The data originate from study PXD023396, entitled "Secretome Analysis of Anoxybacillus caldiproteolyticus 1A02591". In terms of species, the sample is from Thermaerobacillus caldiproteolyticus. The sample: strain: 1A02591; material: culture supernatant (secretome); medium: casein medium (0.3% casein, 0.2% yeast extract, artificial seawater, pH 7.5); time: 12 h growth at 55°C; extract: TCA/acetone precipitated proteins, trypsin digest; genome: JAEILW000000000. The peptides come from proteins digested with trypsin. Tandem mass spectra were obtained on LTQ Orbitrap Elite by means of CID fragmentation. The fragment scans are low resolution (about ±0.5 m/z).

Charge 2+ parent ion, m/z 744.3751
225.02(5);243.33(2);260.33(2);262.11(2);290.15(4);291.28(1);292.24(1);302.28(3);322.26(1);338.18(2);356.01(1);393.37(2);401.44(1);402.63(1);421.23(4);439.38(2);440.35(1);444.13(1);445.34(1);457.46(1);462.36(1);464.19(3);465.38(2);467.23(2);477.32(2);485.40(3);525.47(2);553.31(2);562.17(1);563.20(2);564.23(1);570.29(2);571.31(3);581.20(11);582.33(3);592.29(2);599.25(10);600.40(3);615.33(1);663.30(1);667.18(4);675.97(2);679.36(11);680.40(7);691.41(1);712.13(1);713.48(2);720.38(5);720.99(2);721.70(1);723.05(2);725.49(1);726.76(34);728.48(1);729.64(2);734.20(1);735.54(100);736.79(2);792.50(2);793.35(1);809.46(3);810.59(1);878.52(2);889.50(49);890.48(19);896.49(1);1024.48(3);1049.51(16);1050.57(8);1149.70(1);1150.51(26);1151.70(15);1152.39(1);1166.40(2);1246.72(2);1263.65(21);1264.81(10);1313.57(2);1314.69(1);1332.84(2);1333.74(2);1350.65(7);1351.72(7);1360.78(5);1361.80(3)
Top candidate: HSLTC(cam)PISQAAFR (99%)
Modifications: carbamidomethylation on C5 | Molecular formula: C64H102N20O19S | Intensity explained: 72% | Bond coverage: 8 of 12 | From protein: Bacillithiol system protein YtxJ (HNR31_000591, A0A7V9Z4G6) | Position in protein: 27-39 | Order taken from the database: P6-I7, A10-R13
Explained peaks: 464.19 [y4]; 592.29 [y5]; 679.36 [y6]; 889.50 [y8]; 1049.51 [y9]; 525.47 [y9²⁺]; 1150.51 [y10]; 1263.65 [y11]; 1350.65 [y12]; 675.97 [y12²⁺]; 225.02 [b2]; 338.18 [b3]; 439.38 [b4]; 599.25 [b5]; 809.46 [b7]; 1024.48 [b9]; 421.23 [b4-H2O]; 581.20 [b5-H2O]; 571.31 [a5]; 735.54 [parent-H2O²⁺]; 582.33 [b5-H2O isotope]; 600.40 [b5 isotope]; 810.59 [b7 isotope]; 890.48 [y8 isotope]; 1050.57 [y9 isotope]; 1151.70 [y10 isotope]; 1264.81 [y11 isotope]; 1351.72 [y12 isotope]